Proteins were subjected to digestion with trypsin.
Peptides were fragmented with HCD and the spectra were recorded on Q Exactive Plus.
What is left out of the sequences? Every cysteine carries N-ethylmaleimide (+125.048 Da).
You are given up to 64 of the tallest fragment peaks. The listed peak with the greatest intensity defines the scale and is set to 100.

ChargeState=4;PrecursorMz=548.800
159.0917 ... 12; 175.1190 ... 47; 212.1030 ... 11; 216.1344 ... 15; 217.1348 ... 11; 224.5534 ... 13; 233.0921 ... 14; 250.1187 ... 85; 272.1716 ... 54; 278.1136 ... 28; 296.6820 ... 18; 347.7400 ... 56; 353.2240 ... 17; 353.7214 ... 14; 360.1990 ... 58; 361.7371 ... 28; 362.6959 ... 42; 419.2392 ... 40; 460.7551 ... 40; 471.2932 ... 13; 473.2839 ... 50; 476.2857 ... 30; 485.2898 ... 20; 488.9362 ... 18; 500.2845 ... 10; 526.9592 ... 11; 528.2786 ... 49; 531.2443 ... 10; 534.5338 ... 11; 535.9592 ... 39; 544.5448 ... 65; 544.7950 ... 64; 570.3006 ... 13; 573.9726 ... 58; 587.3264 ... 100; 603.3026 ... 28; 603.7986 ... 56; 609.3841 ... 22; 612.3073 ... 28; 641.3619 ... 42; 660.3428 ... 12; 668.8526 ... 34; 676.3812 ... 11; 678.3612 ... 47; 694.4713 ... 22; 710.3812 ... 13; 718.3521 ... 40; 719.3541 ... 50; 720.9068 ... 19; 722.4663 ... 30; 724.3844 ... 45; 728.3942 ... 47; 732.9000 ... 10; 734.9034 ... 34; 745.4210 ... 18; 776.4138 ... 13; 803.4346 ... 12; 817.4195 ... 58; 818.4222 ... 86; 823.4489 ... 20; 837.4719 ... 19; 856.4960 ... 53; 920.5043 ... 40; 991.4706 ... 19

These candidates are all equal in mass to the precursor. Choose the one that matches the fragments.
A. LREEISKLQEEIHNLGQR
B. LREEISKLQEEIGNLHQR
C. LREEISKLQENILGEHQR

Answer: A
How many b and y ions does each candidate match? 23 for A, 17 for B and 11 for C.

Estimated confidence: 99%
Ions assigned:
175.1190 y1
360.1990 y3
473.2839 y4
587.3264 y5
724.3844 y6
362.6959 y6++
837.4719 y7
419.2392 y7++
612.3073 y10++
668.8526 y11++
732.9000 y12++
488.9362 y12+++
776.4138 y13++
528.2786 b4
641.3619 b5
728.3942 b6
856.4960 b7
485.2898 b8++
678.3612 b11++
734.9034 b12++
803.4346 b13++
535.9592 b13+++
573.9726 b14+++
570.3006 y5-NH3
603.3026 y10-H2O++
603.7986 y10-NH3++
660.3428 y11-NH3++
710.3812 b6-H2O
476.2857 b8-H2O++
500.2845 a4
544.5448 precursor-NH3++++
216.1344 int(SK)
544.7950 precursor-NH3++++ iso1